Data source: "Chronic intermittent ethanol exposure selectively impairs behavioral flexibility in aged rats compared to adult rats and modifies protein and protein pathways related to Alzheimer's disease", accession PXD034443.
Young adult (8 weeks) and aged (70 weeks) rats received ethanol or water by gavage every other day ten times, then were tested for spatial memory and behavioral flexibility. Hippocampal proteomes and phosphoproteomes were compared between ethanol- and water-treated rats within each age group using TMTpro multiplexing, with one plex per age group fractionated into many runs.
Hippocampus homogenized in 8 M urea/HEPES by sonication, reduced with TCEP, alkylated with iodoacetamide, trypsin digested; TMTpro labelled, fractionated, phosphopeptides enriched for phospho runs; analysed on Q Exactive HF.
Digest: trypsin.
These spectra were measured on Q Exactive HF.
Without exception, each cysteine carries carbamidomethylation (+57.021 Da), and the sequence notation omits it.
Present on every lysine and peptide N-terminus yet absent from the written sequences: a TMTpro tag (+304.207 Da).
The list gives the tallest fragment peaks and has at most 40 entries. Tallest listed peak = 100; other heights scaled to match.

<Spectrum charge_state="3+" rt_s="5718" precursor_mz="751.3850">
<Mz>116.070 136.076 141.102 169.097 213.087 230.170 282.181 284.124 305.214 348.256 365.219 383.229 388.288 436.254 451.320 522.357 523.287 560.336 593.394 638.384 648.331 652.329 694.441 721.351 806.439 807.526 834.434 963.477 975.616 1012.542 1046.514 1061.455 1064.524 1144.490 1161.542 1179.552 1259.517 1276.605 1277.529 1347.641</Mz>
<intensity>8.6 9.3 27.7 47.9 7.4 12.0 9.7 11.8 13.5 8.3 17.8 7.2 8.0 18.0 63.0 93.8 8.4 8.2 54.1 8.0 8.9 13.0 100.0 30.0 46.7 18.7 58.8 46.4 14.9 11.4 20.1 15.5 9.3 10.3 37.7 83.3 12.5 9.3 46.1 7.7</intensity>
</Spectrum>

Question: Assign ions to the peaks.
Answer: y1 +K 451.32 | y2 +A 522.36 | y3 +A 593.39 | y4 +T 694.44 | y5 +I 807.53 | y7 +PA 975.62 | b1 +M 436.25 | b2 +S 523.29 | b3 +E 652.33 | b6 +S[Phospho]LE 1061.46 | b8 +TD 1277.53 | b4-H3PO4 721.35 | b5-H3PO4 834.43 | b6-H3PO4 963.48 | b7-H3PO4 1064.52 | b7-H2O 1144.49 | b8-H3PO4 1179.55 | b8-H2O 1259.52 | b9-H3PO4 1276.61 | b10-H3PO4 1347.64 | PA-CO internal 141.10 | PA internal 169.10 | DP internal 213.09 | PAI internal 282.18 | DPA internal 284.12 | PAIT internal 383.23 | whole tag 305.21

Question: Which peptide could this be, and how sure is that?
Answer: MSES[Phospho]LETDPAITAAK
Reliability: 99%
Not ruled out: none close

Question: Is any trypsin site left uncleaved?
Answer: None were missed.

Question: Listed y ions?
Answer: y1, y2, y3, y4, y5 and y7.

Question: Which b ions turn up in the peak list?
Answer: b1, b2, b3, b6 and b8.

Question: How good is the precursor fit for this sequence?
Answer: Error +1.2 ppm vs. calculated m/z 751.3841.